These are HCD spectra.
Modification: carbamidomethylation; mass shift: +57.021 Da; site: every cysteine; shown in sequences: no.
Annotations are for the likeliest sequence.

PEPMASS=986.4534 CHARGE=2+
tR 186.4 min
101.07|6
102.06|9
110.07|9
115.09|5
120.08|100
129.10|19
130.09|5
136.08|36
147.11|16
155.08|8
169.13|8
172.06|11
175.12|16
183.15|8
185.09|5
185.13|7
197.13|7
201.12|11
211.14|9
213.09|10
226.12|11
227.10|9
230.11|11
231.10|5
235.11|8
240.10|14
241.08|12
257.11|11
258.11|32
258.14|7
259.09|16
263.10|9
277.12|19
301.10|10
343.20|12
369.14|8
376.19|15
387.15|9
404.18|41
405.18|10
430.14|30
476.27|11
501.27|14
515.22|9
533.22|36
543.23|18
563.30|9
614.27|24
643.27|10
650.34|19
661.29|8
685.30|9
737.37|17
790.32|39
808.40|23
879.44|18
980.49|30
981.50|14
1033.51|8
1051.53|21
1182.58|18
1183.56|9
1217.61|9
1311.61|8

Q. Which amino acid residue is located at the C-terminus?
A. Lysine [K].

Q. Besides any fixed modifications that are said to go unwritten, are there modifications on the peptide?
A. Yes. Present: acetylation on the N-terminus.

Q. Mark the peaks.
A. 147.11 = y1 +K | 476.27 = y4 +SLE | 563.30 = y5 +S | 650.34 = y6 +S | 737.37 = y7 +S | 808.40 = y8 +A | 879.44 = y9 +A | 980.49 = y10 +T | 1051.53 = y11 +A | 1311.61 = y13 +EM | 661.29 = b5 | 790.32 = b6 +E | 129.10 = y1-18 | 130.09 = y1-17 | 258.14 = y2-18 | 1033.51 = y11-18 | 643.27 = b5-18 | 230.11 = internal AAS | 102.06 = E immonium | 120.08 = F immonium

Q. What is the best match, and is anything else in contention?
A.
- [Acetyl]-LDFENEMATAASSSSLEK [99%]

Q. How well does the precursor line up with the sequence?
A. From the calculated m/z, 986.4462, an error of +7.3 ppm follows.

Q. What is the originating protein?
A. Actin, alpha skeletal muscle (ACTA1, P68133), residues 223 to 240; the same sequence is also encoded elsewhere (other genes: 3).

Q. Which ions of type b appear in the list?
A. b5 and b6.

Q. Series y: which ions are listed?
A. y1, y4, y5, y6, y7, y8, y9, y10, y11 and y13.